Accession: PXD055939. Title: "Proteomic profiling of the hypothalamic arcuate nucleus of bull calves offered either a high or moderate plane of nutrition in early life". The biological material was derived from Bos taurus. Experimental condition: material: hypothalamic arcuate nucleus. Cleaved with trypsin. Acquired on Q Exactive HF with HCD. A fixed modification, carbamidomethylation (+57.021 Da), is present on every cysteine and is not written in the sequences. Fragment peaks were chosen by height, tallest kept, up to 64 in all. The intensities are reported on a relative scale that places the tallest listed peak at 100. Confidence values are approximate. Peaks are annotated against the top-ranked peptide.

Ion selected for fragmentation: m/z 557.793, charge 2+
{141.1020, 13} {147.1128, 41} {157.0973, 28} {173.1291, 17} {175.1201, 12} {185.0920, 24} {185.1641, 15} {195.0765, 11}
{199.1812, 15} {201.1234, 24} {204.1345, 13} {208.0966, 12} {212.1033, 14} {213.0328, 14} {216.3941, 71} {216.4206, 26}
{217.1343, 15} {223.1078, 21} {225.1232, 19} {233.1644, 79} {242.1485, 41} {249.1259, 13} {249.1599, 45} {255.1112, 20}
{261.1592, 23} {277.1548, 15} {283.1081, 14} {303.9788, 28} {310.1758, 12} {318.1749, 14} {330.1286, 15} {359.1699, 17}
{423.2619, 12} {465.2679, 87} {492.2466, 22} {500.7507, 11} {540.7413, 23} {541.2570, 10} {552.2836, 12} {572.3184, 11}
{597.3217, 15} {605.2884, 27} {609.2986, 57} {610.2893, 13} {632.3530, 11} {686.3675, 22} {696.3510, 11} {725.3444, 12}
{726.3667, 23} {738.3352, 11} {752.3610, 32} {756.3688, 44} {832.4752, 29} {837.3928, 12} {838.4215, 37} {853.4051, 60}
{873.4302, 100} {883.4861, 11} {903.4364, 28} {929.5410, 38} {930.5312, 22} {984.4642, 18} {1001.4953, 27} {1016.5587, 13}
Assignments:
147.1128,y1
310.1758,y2
423.2619,y3
597.3217,y5
726.3667,y6
873.4302,y7
1001.4953,y8
242.1485,b2
605.2884,b5
984.4642,y8-NH3
492.2466,y8-H2O 2+
225.1232,b2-NH3
Match: IQFESSLYK
Chance of being right: 0.99
Modifications: none | Molecular formula: C52H79N11O16 | Intensity explained: 22% | Measured neutral mass: 1113.571 Da | Residues whose order the peaks leave open: none
Likely interfering peptide: NPFFGYAGNK (2+), giving b2 212.1033, y3 318.1749, b3 359.1699, y6 609.2986, y7 756.3688, y8 903.4364